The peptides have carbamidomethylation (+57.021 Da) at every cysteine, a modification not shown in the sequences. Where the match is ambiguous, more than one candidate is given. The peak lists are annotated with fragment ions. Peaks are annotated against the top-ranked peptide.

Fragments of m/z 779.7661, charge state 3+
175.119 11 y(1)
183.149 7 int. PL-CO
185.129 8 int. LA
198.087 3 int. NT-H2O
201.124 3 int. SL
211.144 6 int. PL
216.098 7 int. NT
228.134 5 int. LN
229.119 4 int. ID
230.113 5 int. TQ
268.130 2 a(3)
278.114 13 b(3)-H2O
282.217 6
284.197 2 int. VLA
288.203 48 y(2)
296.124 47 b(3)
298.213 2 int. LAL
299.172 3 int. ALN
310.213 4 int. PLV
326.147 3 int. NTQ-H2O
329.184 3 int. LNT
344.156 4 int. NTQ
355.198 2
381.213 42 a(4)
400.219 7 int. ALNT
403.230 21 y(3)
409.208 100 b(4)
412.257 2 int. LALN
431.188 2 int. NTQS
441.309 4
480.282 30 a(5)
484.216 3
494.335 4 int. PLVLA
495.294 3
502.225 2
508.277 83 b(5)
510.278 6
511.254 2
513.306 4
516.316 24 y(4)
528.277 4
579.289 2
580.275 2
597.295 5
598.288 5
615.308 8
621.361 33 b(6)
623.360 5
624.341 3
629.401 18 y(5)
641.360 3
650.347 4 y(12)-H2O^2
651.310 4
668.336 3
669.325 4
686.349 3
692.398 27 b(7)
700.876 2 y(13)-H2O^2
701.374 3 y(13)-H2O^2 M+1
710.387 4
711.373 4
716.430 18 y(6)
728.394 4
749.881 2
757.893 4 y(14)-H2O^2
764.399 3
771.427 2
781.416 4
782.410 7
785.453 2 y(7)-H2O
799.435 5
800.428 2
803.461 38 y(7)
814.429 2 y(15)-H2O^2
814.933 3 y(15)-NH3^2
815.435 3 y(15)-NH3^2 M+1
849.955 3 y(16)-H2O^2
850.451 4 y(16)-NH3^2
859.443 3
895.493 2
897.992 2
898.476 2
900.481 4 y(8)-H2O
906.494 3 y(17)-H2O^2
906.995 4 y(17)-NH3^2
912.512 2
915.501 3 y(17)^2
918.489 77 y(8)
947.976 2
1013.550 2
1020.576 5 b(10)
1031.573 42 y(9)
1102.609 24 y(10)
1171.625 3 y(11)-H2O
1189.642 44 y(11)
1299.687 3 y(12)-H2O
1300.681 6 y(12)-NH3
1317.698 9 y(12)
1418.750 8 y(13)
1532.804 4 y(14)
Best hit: (pyro)-QSPLVLALNTQSAIDSSLIDLR
Probability correct: 90%
Modifications: cyclisation to pyroglutamate on the N-terminus; Chemical formula: C102H173N27O35; Monoisotopic mass: 2336.2587 Da; Error: +7.6 ppm; Share of listed intensity explained: 87%; Backbone bonds with an ion: 19 of 21; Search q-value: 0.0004; Precursor neutral mass: 2336.276 Da; Order not shown by the fragments: Q1-P3

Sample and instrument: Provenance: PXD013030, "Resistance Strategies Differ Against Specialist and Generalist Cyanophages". Experimental condition: organism: Synechococcus; treatment: cyanophage infection. Proteins were proteolysed with trypsin. Instrument: Q Exactive (fragmentation by HCD).